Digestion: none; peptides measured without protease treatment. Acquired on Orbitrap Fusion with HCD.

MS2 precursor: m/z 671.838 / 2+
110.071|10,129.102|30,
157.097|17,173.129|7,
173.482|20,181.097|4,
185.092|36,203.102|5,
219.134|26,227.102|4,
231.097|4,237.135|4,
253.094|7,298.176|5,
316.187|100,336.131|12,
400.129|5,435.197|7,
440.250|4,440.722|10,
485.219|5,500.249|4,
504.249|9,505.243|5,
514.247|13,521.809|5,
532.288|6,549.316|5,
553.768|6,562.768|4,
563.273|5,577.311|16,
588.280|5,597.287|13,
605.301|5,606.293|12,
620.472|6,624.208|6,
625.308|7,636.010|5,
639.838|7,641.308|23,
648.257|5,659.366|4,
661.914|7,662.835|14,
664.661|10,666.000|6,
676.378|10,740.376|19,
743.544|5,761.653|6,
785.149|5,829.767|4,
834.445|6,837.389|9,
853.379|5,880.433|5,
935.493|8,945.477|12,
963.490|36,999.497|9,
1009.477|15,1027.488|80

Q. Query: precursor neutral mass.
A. 1341.661 Da, i.e. (m/z − 1.00728) × 2.

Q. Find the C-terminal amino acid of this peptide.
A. L/I = leucine or isoleucine.

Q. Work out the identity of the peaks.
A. 110.071 is imm. H; 129.102 is int. VG-CO; 157.097 is int. VG; 185.092 is int. PS; 203.102 is int. TE-CO; 219.134 is y2; 227.102 is int. EP; 231.097 is int. TE; 237.135 is int. HV; 253.094 is int. DH; 298.176 is y3-H2O; 316.187 is y3; 400.129 is int. M[+15.9949]DH; 440.250 is b4-CH4SO; 440.722 is b8-H2O(2+); 504.249 is b4; 505.243 is b9-H2O(2+); 514.247 is b9(2+); 553.768 is b10-H2O(2+); 562.768 is b10(2+); 563.273 is b10(2+) isotope; 577.311 is b5-CH4SO; 597.287 is b11-H2O(2+); 606.293 is b11(2+); 639.838 is parent-CH4SO(2+); 641.308 is b5; 662.835 is parent-H2O(2+); 676.378 is b6-CH4SO; 740.376 is b6; 834.445 is b8-CH4SO; 880.433 is b8-H2O; 963.490 is b9-CH4SO; 999.497 is a9; 1009.477 is b9-H2O; 1027.488 is b9

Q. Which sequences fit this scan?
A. KLM[+15.9949]DHVGTEPSI
ID confidence: 99%
Other candidates: none close